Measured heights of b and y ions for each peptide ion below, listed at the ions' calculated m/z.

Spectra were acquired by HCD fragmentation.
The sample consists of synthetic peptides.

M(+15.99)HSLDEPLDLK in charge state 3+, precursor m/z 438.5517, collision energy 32
- 147.11 = 517 "y1"
- 260.20 = 793 "y2"
- 285.10 = 656 "b2"
- 293.18 = 431 "y5++"
- 300.63 = 72 "b5++"
- 365.15 = 19 "b6++"
- 372.13 = 321 "b3"
- 375.22 = 402 "y3"
- 485.22 = 150 "b4"
- 488.31 = 402 "y4"
- 585.36 = 999 "y5"
- 600.24 = 654 "b5"
- 714.40 = 42 "y6"
- 729.29 = 201 "b6"

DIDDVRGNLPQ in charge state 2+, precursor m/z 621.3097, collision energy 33
- 147.08 = 167 "y1"
- 229.12 = 73 "b2"
- 244.13 = 999 "y2"
- 344.15 = 12 "b3"
- 357.21 = 27 "y3"
- 443.21 = 7 "b8++"
- 459.17 = 16 "b4"
- 499.75 = 9 "b9++"
- 548.28 = 2 "b10++"
- 558.24 = 3 "b5"
- 684.38 = 28 "y6"
- 714.34 = 19 "b6"
- 771.36 = 13 "b7"
- 783.45 = 45 "y7"
- 885.41 = 132 "b8"
- 898.47 = 29 "y8"
- 998.49 = 239 "b9"
- 1013.50 = 104 "y9"

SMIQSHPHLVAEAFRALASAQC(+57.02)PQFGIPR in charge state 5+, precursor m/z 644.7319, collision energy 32
- 175.12 = 443 "y1"
- 219.08 = 273 "b2"
- 272.17 = 363 "y2"
- 295.18 = 43 "y5++"
- 332.16 = 83 "b3"
- 385.26 = 44 "y3"
- 401.21 = 29 "b11+++"
- 407.73 = 557 "y7++"
- 442.28 = 819 "y4"
- 459.72 = 63 "b8++"
- 460.22 = 62 "b4"
- 487.75 = 100 "y8++"
- 516.26 = 138 "b9++"
- 565.79 = 165 "b10++"
- 589.35 = 999 "y5"
- 601.31 = 110 "b11++"
- 606.99 = 41 "y16+++"
- 630.33 = 127 "b17+++"
- 630.66 = 112 "y17+++"
- 630.81 = 29 "y11++"
- 654.01 = 154 "b18+++"
- 665.83 = 69 "b12++"
- 666.33 = 105 "y12++"
- 683.02 = 278 "b19+++"
- 684.31 = 113 "b6"
- 706.70 = 74 "b20+++"
- 717.40 = 304 "y6"
- 749.39 = 106 "b21+++"
- 814.46 = 788 "y7"
- 945.00 = 57 "b17++"
- 945.49 = 74 "y17++"
- 974.49 = 96 "y8"
- 980.51 = 120 "b18++"
- 1024.03 = 136 "b19++"
- 1045.53 = 103 "y19++"
- 1059.55 = 219 "b20++"
- 1123.58 = 202 "b21++"

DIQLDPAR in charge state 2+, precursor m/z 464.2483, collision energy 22
- 175.12 = 32 "y1"
- 229.12 = 487 "b2"
- 229.62 = 26 "y4++"
- 343.21 = 569 "y3"
- 350.19 = 620 "y6++"
- 357.18 = 533 "b3"
- 406.73 = 42 "y7++"
- 458.24 = 509 "y4"
- 470.26 = 83 "b4"
- 571.32 = 897 "y5"
- 585.29 = 36 "b5"
- 682.34 = 147 "b6"
- 699.38 = 999 "y6"

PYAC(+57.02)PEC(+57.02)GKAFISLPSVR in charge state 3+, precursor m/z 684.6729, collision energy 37
- 175.12 = 789 "y1"
- 261.12 = 841 "b2"
- 332.16 = 510 "b3"
- 458.27 = 906 "y4"
- 492.19 = 107 "b4"
- 571.36 = 152 "y5"
- 658.39 = 999 "y6"
- 771.47 = 708 "y7"
- 780.91 = 335 "y14++"
- 918.54 = 922 "y8"
- 989.58 = 637 "y9"
- 1174.69 = 168 "y11"
- 1334.72 = 197 "y12"
- 1560.82 = 136 "y14"

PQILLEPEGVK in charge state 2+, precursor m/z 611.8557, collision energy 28
- 147.11 = 60 "y1"
- 226.12 = 999 "b2"
- 246.18 = 11 "y2"
- 303.20 = 60 "y3"
- 339.20 = 494 "b3"
- 432.25 = 7 "y4"
- 442.76 = 5 "y8++"
- 452.29 = 188 "b4"
- 529.30 = 275 "y5"
- 563.33 = 54 "y10++"
- 565.37 = 76 "b5"
- 658.34 = 203 "y6"
- 694.41 = 73 "b6"
- 771.42 = 310 "y7"
- 884.51 = 458 "y8"
- 920.51 = 11 "b8"
- 977.53 = 13 "b9"
- 997.59 = 575 "y9"
- 1076.60 = 18 "b10"
- 1125.65 = 60 "y10"

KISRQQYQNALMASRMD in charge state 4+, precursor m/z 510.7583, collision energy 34
- 134.04 = 207 "y1"
- 242.19 = 21 "b2"
- 265.09 = 29 "y2"
- 290.13 = 10 "y5++"
- 344.86 = 11 "b8+++"
- 355.65 = 47 "y6++"
- 371.22 = 46 "b6++"
- 382.87 = 35 "b9+++"
- 406.55 = 34 "b10+++"
- 421.19 = 40 "y3"
- 444.25 = 61 "b11+++"
- 452.75 = 127 "b7++"
- 508.22 = 266 "y4"
- 516.78 = 419 "b8++"
- 573.80 = 921 "b9++"
- 579.26 = 811 "y5"
- 609.32 = 649 "b10++"
- 636.33 = 12 "b16+++"
- 665.86 = 123 "b11++"
- 710.30 = 999 "y6"
- 731.39 = 18 "b12++"
- 741.44 = 27 "b6"
- 823.38 = 122 "y7"
- 904.50 = 34 "b7"
- 1032.56 = 18 "b8"